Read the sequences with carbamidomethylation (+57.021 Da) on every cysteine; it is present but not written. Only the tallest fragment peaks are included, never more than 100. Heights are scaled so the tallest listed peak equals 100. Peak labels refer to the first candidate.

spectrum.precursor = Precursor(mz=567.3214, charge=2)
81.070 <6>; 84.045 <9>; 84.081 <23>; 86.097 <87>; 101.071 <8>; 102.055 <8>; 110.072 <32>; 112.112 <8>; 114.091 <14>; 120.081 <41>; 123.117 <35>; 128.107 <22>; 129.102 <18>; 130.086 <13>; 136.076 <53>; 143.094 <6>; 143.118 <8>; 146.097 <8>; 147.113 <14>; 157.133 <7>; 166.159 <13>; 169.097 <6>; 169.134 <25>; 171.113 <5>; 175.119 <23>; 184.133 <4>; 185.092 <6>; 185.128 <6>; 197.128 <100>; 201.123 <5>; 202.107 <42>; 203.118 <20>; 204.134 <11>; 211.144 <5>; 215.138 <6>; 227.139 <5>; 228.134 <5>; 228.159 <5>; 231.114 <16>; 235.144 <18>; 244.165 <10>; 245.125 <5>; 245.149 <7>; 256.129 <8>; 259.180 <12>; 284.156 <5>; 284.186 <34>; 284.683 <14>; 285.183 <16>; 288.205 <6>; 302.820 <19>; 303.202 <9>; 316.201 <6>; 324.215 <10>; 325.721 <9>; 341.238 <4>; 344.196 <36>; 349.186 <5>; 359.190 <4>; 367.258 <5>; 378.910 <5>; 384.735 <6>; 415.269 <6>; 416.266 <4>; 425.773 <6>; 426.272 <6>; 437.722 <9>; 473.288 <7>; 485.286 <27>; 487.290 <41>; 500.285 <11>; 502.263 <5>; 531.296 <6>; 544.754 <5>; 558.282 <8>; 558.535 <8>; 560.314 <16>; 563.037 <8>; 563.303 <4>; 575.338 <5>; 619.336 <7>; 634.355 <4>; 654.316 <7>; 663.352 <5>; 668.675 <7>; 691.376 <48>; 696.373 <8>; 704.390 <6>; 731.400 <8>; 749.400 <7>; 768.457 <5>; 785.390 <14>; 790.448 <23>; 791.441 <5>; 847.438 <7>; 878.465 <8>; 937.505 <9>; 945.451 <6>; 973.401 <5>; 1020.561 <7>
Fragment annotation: {"147.11": "y1 +K", "204.13": "y2 +G", "303.20": "y3 +V", "487.29": "y5 +PS", "634.36": "y6 +F", "691.38": "y7 +G", "790.45": "y8 +V", "937.51": "y9 +F", "197.13": "b2 +[+26.0157]-IG", "344.20": "b3 +F", "500.29": "b5 +VG", "129.10": "y1-H2O", "130.09": "y1-NH3", "235.14": "y5-H2O^2", "112.11": "a1", "169.13": "a2", "316.20": "a3", "84.08": "immonium K-NH3", "86.10": "immonium L/I", "120.08": "immonium F"}
Hits:
- [+26.0157]-IGFVGFPSVGK | strong
Modified residues: an acetaldehyde adduct on the N-terminus
Calculated monoisotopic mass: 1132.6281 Da
Mass error: +0.1 ppm
Backbone bonds with an ion: 8 of 10
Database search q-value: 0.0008
Protein: Developmentally-regulated GTP-binding protein 1 (Drg1, P32233)
Protein positions: 67-77
Order not fixed by the main ion series: I1-G2, P7-S8

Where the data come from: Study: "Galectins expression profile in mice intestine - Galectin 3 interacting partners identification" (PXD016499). Origin (species): Mus musculus. Sample details: strain: C57BL/6; material: jejunum enterocytes. Digestion enzyme: trypsin. For these spectra the fragmentation method was HCD.